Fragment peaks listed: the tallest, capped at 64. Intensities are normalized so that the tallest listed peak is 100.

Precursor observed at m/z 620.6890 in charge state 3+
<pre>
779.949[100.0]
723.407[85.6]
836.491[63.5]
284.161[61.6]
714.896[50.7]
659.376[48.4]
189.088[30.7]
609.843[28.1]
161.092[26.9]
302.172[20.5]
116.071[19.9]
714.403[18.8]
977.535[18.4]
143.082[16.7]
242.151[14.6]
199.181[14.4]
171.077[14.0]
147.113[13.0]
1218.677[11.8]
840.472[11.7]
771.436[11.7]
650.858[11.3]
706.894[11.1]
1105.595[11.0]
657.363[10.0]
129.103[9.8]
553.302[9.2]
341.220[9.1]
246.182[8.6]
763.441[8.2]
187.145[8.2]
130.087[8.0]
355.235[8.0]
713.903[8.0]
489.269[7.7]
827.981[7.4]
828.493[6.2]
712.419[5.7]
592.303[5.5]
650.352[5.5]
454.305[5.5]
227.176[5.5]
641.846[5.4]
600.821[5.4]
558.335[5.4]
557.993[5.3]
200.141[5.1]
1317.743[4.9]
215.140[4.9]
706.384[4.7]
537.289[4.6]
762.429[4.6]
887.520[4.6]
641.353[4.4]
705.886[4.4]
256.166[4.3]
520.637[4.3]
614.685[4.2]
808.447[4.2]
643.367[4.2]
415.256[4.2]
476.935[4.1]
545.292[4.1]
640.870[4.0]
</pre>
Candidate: STLLQVLQHQRYFVK
Confidence: 99%
Calculated monoisotopic mass: 1859.0418 Da; Error: +1.8 ppm; Share of listed intensity explained: 80%; Neutral mass: 1859.045 Da; Residues the ladder does not order: S1-T2, R11-F13
Peak labels:
129.103: y1-H2O+
130.087: y1-NH3+
147.113: y1+
161.092: a2+
171.077: b2-H2O+
187.145: TL-CO internal
189.088: b2+
199.181: LL-CO internal
215.140: TL internal
227.176: LL internal
242.151: LQ internal
246.182: y2+
284.161: b3-H2O+
302.172: b3+
341.220: LQV internal
355.235: LLQ internal
415.256: b4+
454.305: LLQV internal
489.269: y7++
553.302: y8++
557.993: y13+++
609.843: y9++
614.685: precursor-H2O+++
650.858: y10-NH3++
659.376: y10++
712.419: y5+
714.896: y11-NH3++
723.407: y11++
771.436: y12-NH3++
779.949: y12++
827.981: y13-NH3++
836.491: y13++
840.472: y6+
977.535: y7+
1105.595: y8+
1218.677: y9+
1317.743: y10+

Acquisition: Sampled organism(s): Homo sapiens. The protease used was trypsin. Fragmentation | HCD.